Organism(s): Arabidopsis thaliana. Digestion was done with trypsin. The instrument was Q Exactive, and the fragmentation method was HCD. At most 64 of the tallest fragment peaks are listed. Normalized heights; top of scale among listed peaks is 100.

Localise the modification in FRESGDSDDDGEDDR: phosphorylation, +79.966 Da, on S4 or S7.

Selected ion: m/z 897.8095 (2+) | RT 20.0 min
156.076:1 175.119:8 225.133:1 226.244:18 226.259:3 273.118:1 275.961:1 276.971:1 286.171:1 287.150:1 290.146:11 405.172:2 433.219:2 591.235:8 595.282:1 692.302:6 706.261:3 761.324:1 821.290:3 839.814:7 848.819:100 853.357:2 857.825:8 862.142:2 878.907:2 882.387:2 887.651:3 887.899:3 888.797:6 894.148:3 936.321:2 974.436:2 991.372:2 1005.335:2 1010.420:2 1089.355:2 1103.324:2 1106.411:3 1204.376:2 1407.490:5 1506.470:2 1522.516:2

The modified site is S7, giving FRESGDS(+79.97)DDDGEDDR. The ion evidence from b6 at 692.302 and y9 at 1103.324 matches a modified S7 and not a modification on S4.

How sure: near certain, 99%
Peak assignments: 175.119 (y1); 273.118 (y2-NH3); 286.171 (b2-H2O); 287.150 (b2-NH3); 290.146 (y2); 405.172 (y3); 433.219 (b3); 591.235 (y5); 692.302 (b6); 706.261 (y6); 761.324 (b7-H3PO4); 821.290 (y7); 848.819 (p-H3PO4 2+); 888.797 (p-H2O 2+); 936.321 (y8); 991.372 (b9-H3PO4); 1005.335 (y9-H3PO4); 1089.355 (b9); 1103.324 (y9); 1106.411 (b10-H3PO4); 1204.376 (b10); 1407.490 (b13-H3PO4); 1522.516 (b14-H3PO4)